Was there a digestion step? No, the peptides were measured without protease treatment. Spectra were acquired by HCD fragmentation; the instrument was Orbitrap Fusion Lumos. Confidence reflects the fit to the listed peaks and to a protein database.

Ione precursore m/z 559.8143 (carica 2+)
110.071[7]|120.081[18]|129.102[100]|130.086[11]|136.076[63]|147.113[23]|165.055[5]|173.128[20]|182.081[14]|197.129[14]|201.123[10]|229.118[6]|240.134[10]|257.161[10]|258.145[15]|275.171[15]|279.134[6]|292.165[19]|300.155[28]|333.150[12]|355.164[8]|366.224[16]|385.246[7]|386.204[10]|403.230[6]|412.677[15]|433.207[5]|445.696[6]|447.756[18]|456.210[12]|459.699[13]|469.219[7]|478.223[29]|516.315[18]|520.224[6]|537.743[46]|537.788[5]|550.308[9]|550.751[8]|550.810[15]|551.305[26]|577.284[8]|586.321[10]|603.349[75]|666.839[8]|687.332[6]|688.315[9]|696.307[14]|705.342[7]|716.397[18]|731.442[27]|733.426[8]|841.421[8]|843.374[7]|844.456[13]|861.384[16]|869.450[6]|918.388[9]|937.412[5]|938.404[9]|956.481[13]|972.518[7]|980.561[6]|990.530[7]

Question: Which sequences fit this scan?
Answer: (-17.03)-QLYKSLQQK (prob. 99%)

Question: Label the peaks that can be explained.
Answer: 129.10: y1-H2O, 130.09: y1-NH3, 136.08: Imm-Y, 147.11: y1, 173.13: internal-SL-CO, 197.13: a2, 201.12: internal-SL, 257.16: y2-H2O, 258.15: y2-NH3, 275.17: y2, 292.17: internal-YK, 366.22: y6²⁺, 386.20: y3-NH3, 403.23: y3, 447.76: y7²⁺, 516.32: y4, 550.81: parent-H2O²⁺, 551.31: parent-NH3²⁺, 586.32: y5-NH3, 603.35: y5, 716.40: b6, 731.44: y6, 844.46: b7, 972.52: b8

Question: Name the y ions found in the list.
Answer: y1, y2, y3, y4, y5, y6 and y7.

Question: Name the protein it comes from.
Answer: Apolipoprotein L6 (APOL6, Q9BWW8), residues 287 to 295.

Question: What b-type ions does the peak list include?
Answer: b6, b7 and b8.